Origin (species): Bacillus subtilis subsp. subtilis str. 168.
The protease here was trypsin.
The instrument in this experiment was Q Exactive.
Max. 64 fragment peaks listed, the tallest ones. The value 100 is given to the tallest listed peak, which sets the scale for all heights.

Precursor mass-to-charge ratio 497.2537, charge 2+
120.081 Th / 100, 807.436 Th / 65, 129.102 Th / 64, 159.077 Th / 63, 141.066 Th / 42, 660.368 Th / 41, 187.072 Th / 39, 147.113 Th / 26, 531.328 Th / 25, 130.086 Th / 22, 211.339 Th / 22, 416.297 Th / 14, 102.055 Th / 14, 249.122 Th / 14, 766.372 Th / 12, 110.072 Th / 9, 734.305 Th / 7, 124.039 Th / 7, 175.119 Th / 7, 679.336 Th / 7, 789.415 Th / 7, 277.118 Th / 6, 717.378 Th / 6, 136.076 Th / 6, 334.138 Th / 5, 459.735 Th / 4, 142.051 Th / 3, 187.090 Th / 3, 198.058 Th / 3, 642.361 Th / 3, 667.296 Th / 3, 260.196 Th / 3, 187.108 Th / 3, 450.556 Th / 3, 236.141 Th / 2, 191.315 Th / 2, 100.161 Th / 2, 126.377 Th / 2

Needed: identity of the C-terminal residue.
Lysine, symbol K.

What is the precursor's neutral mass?
The neutral mass is 992.493 Da, from (m/z − 1.00728) × 2.

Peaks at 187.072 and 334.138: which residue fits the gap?
The peaks are 147.066 apart, matching phenylalanine (F) with residue mass 147.068.

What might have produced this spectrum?
GEFEDRLK
Chance of being right: 99%

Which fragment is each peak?
102.055 is immonium E | 120.081 is immonium F | 129.102 is y1-H2O+ | 130.086 is y1-NH3+ | 147.113 is y1+ | 159.077 is a2+ | 187.072 is b2+ | 249.122 is int EF-CO | 260.196 is y2+ | 277.118 is int EF | 334.138 is b3+ | 416.297 is y3+ | 459.735 is y7-H2O++ | 531.328 is y4+ | 642.361 is y5-H2O+ | 660.368 is y5+ | 734.305 is b6+ | 789.415 is y6-H2O+ | 807.436 is y6+

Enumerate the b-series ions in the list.
b2, b3 and b6.

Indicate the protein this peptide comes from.
Negative regulator of genetic competence ClpC/MecB (clpC, P37571), residues 255 to 262.

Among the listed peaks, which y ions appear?
y1, y2, y3, y4, y5 and y6.